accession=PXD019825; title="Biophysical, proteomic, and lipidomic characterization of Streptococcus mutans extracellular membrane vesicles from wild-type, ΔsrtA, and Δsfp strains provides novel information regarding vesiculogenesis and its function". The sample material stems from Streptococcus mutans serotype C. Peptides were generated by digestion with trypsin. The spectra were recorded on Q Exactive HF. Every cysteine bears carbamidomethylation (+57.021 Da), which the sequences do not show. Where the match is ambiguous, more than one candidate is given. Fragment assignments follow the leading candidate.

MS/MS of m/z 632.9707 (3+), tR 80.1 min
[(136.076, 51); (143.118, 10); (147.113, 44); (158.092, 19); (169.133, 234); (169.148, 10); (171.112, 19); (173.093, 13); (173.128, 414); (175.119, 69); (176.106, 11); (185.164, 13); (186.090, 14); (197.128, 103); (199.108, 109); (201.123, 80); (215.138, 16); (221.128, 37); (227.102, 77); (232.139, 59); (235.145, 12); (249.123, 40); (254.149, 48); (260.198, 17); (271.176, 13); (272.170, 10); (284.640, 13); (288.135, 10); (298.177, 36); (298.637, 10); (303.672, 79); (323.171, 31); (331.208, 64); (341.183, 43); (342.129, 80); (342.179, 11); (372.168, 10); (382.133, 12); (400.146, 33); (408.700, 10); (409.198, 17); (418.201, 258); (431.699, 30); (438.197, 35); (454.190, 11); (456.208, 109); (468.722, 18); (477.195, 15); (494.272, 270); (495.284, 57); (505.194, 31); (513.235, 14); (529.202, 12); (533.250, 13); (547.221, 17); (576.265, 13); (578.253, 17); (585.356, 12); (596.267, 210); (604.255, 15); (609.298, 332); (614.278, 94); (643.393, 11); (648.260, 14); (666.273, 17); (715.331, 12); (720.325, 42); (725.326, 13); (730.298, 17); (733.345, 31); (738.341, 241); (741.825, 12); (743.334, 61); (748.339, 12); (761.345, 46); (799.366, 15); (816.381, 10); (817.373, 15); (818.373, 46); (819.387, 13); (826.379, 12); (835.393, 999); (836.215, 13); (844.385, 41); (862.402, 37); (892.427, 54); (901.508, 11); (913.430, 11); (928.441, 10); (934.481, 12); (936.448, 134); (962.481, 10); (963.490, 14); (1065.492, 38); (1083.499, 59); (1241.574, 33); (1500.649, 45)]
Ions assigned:
136.08,imm. Y
158.09,y1-NH3
169.13,internal PV-CO
171.11,internal TP-CO
173.13,a2
175.12,y1
197.13,internal PV
199.11,internal TP
201.12,b2
221.13,internal TF-CO
227.10,internal PE
232.14,y2
249.12,internal TF
254.15,internal PVG
298.18,b3
331.21,y3
341.18,internal PVGS
342.13,internal PED
409.20,y7-H2O 2+
418.20,y7 2+
456.21,internal PVGSD
468.72,y8 2+
494.27,y4
505.19,internal PEDY
533.25,y9-H2O 2+
609.30,y5
720.33,y6-H2O
738.34,y6
741.83,y14-H2O 2+
818.37,y7-NH3
835.39,y7
936.45,y8
1065.49,y9-H2O
1083.50,y9
1241.57,y11
1500.65,y14
Peptide candidates:
1) SLPVGSDGTFTPEDYVGR [0.99]
PTMs: none
Precursor mass error: +0.1 ppm
Bonds covered: 13 of 17
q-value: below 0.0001
Protein match: Methionine--tRNA ligase (metG, A0AAX1K2M5)
Location: 340-357
Order not fixed by the main ion series: S1-L2, G5-D7, G8-T9